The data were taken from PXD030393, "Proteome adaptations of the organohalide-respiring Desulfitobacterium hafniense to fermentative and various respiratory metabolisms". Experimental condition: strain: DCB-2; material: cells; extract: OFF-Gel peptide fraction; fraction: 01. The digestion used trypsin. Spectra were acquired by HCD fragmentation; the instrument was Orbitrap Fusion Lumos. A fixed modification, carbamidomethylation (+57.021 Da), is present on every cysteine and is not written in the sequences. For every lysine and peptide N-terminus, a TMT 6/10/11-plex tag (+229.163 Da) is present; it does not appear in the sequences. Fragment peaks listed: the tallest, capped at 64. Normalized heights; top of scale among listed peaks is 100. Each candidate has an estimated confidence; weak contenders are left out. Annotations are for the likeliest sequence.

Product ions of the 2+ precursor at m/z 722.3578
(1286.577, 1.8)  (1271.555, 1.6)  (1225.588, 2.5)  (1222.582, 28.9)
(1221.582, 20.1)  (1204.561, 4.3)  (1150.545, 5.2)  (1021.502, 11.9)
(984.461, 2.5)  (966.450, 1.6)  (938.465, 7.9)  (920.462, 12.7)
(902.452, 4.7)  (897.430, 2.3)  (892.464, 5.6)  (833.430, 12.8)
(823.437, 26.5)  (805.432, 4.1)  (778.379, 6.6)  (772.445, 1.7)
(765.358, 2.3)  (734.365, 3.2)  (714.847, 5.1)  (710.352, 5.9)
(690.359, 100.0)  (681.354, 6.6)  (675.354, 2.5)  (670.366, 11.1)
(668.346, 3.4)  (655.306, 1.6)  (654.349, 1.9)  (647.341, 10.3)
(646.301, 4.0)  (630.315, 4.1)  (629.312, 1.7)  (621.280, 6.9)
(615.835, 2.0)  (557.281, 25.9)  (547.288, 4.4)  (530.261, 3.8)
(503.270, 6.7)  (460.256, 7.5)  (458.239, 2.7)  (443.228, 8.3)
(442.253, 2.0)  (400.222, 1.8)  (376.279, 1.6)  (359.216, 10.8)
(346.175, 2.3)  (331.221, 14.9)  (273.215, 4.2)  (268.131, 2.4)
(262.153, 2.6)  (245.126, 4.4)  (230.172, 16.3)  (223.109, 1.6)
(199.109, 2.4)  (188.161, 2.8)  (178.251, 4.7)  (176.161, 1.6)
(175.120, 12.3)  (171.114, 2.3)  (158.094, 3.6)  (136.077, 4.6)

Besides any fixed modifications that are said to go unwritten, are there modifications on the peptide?
Yes, the peptide carries oxidation on M2.

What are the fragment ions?
175.120	y1+
262.153	y2+
460.256	y4+
547.288	y5+
710.352	y6+
823.437	y7+
938.465	y8+
359.216	b1+
621.280	b3+
734.365	b4+
897.430	b5+
984.461	b6+
158.094	y1-NH3+
245.126	y2-NH3+
346.175	y3-NH3+
443.228	y4-NH3+
530.261	y5-NH3+
805.432	y7-H2O+
920.462	y8-H2O+
1021.502	y9-CH4SO+
442.253	b2-CH4SO+
557.281	b3-CH4SO+
670.366	b4-CH4SO+
833.430	b5-CH4SO+
966.450	b6-H2O+
331.221	a1+
690.359	precursor-CH4SO++
136.077	immonium Y
230.172	intact tag

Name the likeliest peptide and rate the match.
1. EM(+15.99)DIYSPTSR, 99%

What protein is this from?
Transcriptional regulator, Crp/Fnr family (Dhaf_2618, B8FVD5), residues 139 to 148.